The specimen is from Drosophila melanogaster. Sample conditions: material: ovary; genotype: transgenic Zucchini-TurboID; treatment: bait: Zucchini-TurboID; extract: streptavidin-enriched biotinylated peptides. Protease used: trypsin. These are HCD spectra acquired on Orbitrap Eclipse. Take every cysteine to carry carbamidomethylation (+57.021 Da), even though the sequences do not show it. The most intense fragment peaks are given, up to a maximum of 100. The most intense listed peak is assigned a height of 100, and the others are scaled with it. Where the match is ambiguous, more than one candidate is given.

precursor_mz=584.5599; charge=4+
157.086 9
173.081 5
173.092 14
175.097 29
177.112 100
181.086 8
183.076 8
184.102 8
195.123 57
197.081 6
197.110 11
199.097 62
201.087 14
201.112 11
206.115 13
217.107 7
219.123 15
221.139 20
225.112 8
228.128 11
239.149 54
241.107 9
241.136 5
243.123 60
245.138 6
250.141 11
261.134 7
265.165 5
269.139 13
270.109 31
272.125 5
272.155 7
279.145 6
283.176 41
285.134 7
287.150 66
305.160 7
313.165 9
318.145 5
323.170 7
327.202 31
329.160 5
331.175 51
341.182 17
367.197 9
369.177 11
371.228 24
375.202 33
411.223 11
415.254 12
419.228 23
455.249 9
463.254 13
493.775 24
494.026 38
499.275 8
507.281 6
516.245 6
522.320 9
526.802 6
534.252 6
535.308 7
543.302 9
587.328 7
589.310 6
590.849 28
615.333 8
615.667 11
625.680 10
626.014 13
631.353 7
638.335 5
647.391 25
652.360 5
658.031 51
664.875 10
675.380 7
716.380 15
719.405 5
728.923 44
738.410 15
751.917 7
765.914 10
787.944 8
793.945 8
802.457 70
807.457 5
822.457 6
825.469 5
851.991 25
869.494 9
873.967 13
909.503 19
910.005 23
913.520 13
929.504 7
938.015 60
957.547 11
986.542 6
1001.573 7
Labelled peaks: y9++ 522.32, y10++ +H 590.85, y11++ +L 647.39, y12++ +Y 728.92, y13++ +F 802.46, y13+++ 535.31, y14++ +V 851.99, y15++ +D 909.50, y16++ +G 938.02, y16+++ 625.68, y17++ +P 986.54, y17+++ 658.03, y17++++ 493.78, b2 +EA 201.09, y13-NH3++ 793.95, y16-NH3++ 929.50, b2-H2O 183.08, a2 173.09, int. PGD 270.11, int. GDV 272.13, int. YPG 318.15, int. PGDV 369.18, int. PGDVF 516.25, y17++++ 13C 494.03, y16+++ 13C 626.01, y15++ 13C 910.01
Likeliest peptide: EAYPGDVFYLHSRLLERAAK
P(correct): 0.99
Mods: none; Chemical formula: C107H163N29O30; Calculated monoisotopic mass: 2334.2121 Da; Precursor mass error: -0.7 ppm; Explained intensity: 33%; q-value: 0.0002; Source protein: ATP synthase subunit alpha, mitochondrial (blw, P35381); Organism: Drosophila melanogaster; Precursor neutral mass: 2334.210 Da; Residues whose order the peaks leave open: E1-A2, S12-K20